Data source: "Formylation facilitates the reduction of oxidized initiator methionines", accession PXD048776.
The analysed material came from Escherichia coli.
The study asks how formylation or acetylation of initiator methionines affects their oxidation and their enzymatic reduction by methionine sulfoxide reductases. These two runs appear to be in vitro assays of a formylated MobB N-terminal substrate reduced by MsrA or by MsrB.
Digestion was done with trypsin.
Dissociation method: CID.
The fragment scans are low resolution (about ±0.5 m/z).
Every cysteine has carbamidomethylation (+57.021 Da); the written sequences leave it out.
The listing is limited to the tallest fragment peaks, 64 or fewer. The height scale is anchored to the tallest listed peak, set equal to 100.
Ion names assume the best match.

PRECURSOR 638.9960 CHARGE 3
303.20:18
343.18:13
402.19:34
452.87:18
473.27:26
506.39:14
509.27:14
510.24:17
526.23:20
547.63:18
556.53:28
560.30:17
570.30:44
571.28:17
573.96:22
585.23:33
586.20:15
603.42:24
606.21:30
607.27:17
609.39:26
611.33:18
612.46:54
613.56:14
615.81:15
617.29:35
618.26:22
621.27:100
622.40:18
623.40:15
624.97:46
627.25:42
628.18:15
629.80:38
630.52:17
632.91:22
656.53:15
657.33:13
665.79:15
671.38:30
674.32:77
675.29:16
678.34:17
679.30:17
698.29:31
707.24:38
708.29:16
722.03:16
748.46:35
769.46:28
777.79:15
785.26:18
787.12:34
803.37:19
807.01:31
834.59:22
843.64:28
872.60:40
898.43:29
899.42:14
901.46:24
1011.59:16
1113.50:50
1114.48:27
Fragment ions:
303.20 → y2
402.19 → y3
473.27 → y4
560.30 → y5
617.29 → y6
674.32 → y7
803.37 → y8
452.87 → y9 2+
509.27 → y10 2+
573.96 → y11 2+
609.39 → y12 2+
665.79 → y13 2+
787.12 → y15 2+
843.64 → y16 2+
901.46 → y17 2+
343.18 → b3
585.23 → b5
698.29 → b6
769.46 → b7
898.43 → b8
1011.59 → b9
506.39 → b9 2+
621.27 → b11 2+
678.34 → b13 2+
722.03 → b14 2+
807.01 → b16 2+
612.46 → b11-H2O 2+
748.46 → b15-H2O 2+
586.20 → b5 iso1
675.29 → y7 iso1
899.42 → b8 iso1
Top candidate: NDIEILAELTEGGSAVQR 0.99
Mods: none; Calculated mass: 1913.9694 Da; Explained intensity: 52%; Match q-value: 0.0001; Source protein: DNA-binding transcriptional activator EvgA (evgA, P0ACZ6); Residues: 23-40; Taxon: Escherichia coli; Neutral mass: 1913.966 Da; Residues whose order the peaks leave open: E4-I5, Q17-R18